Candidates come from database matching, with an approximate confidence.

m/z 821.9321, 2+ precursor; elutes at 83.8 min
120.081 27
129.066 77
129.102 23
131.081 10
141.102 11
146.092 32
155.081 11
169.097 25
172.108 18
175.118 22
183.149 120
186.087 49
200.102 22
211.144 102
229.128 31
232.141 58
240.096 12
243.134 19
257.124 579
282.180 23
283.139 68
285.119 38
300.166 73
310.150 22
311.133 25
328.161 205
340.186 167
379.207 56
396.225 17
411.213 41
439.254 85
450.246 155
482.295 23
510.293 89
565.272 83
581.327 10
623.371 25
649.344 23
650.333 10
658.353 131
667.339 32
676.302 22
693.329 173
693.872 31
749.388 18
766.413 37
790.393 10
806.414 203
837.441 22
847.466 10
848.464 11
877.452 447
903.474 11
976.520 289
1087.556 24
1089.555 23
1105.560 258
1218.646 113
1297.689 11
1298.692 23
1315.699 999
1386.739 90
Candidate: AGQAPLEVAIQDAFGR (0.99)
Modifications: none
Elemental formula: C72H115N21O23
Monoisotopic mass: 1641.8475 Da
Matched intensity: 93%
Bonds covered: 14 of 15
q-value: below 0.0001
Labelled peaks: 120.081 (Imm-F), 129.066 (b2), 141.102 (int(AP-CO)), 169.097 (int(AP)), 172.108 (int(QA-CO)), 175.118 (y1), 183.149 (int(PL-CO)), 186.087 (int(GQ)), 200.102 (int(QA)), 211.144 (int(PL)), 229.128 (a3), 232.141 (y2), 240.096 (b3-NH3), 243.134 (int(LE)), 257.124 (b3), 282.180 (int(APL)), 300.166 (a4), 310.150 (b4-H2O), 311.133 (b4-NH3), 328.161 (b4), 340.186 (int(PLE)), 379.207 (y3), 439.254 (int(PLEV)), 450.246 (y4), 510.293 (int(PLEVA)), 565.272 (y5), 623.371 (int(PLEVAI)), 649.344 (y12-H2O++), 658.353 (y12++), 667.339 (b7), 676.302 (y6-NH3), 693.329 (y6), 693.872 (y13++), 749.388 (b8-NH3), 766.413 (b8), 806.414 (y7), 837.441 (b9), 877.452 (y8), 976.520 (y9), 1087.556 (y10-H2O), 1105.560 (y10), 1218.646 (y11), 1297.689 (y12-H2O), 1315.699 (y12), 1386.739 (y13)

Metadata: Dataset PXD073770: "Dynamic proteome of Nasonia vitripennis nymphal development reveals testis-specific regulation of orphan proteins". Material from Nasonia vitripennis was analysed. Enzymatic digestion was performed using trypsin. Instrument = Q Exactive HF.